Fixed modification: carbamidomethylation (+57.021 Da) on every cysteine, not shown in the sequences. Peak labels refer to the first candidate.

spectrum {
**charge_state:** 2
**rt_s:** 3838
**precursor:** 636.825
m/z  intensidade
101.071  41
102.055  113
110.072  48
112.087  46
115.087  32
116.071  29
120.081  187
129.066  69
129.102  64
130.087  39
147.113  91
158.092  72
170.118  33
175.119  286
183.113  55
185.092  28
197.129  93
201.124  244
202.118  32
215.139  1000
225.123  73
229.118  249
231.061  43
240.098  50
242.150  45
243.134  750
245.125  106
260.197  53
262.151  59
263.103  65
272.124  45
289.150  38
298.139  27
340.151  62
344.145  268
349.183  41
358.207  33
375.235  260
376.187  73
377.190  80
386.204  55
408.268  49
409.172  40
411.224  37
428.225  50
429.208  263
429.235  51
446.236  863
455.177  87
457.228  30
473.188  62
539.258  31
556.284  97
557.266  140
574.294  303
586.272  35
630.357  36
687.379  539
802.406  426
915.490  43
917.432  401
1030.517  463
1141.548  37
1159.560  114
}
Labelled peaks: 175.119 y1+ +R, 262.151 y2+ +S, 349.183 y3+ +S, 446.236 y4+ +P, 574.294 y5+ +Q, 687.379 y6+ +I, 802.406 y7+ +D, 917.432 y8+ +D, 1030.517 y9+ +L, 1159.560 y10+ +E, 243.134 b2+ +IE, 586.272 b5+ +LDD, 158.092 y1-NH3+, 245.125 y2-NH3+, 428.225 y4-H2O+, 429.208 y4-NH3+, 556.284 y5-H2O+, 557.266 y5-NH3+, 1141.548 y10-H2O+, 225.123 b2-H2O+, 215.139 a2+, 185.092 internal PS, 201.124 internal LD-CO, 229.118 internal LD, 231.061 internal DD, 242.150 internal IQ, 272.124 internal PSS, 344.145 internal LDD, 457.228 internal LDDI, 473.188 internal ELDD, 101.071 Imm-Q, 102.055 Imm-E, 112.087 Imm-R-NH3
Possible sequences:
1. IELDDIQPSSR (confidence 0.99)
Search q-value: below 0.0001

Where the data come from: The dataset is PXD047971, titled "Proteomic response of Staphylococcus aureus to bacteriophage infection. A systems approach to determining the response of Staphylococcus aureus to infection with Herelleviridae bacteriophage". The material is from Staphylococcus aureus. The sample: strain: SA191REV (sequence type 239); material: cells; medium: LB. Proteins were digested with trypsin. The spectra were recorded on Q Exactive HF.